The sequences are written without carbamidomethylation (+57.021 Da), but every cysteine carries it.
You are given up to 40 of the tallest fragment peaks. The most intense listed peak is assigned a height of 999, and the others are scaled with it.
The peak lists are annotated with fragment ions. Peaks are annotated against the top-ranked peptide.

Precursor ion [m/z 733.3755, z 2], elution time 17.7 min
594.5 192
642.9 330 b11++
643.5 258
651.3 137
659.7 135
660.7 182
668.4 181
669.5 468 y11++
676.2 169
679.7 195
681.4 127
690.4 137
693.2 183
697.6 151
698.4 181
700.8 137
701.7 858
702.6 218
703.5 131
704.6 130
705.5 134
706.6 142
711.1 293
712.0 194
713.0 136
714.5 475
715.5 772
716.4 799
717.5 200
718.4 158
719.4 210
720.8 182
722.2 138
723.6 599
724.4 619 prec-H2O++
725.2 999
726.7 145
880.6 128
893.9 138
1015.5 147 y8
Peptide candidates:
1) KPPKPQLM(+15.99)ANYY - 0.45
Precursor neutral mass: 1464.736 Da

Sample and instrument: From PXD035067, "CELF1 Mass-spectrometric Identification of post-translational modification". Species of origin: Homo sapiens. Sample conditions: strain: MCF-10A; material: cells, GFP-CELF1 immunoprecipitate gel band; genotype: overexpression of GFP-tagged wild-type CELF1; extract: trypsin digest. Enzymatic digestion was performed using trypsin. The peptide ions were fragmented by CID; the mass spectrometer was Orbitrap Fusion Lumos. Low-resolution MS/MS; allow 0.5 m/z on fragment masses.